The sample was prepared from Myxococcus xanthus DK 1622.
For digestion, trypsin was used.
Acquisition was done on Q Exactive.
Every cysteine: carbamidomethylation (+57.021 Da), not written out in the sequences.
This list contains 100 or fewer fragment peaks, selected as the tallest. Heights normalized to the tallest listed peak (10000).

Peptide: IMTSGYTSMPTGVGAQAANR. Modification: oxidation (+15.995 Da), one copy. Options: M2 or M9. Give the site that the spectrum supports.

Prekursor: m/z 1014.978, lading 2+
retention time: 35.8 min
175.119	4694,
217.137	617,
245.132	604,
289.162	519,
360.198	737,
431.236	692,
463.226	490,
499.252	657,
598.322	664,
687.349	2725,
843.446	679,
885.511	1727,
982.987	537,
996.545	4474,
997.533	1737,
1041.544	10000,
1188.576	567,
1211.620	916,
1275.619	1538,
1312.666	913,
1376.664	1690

b(2) at 245.132, y(13) at 1275.619 and y(14) at 1376.664 will fit M9 but will not fit M2. The answer is M9, corresponding to IMTSGYTSM[Oxidation]PTGVGAQAANR.

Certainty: near certain
Peak identities: 175.119 is y(1), 217.137 is a(2), 245.132 is b(2), 289.162 is y(2), 360.198 is y(3), 431.236 is y(4), 687.349 is y(7), 843.446 is y(9), 1041.544 is y(11), 1188.576 is y(12), 1211.620 is y(13)-64, 1275.619 is y(13), 1312.666 is y(14)-64, 1376.664 is y(14)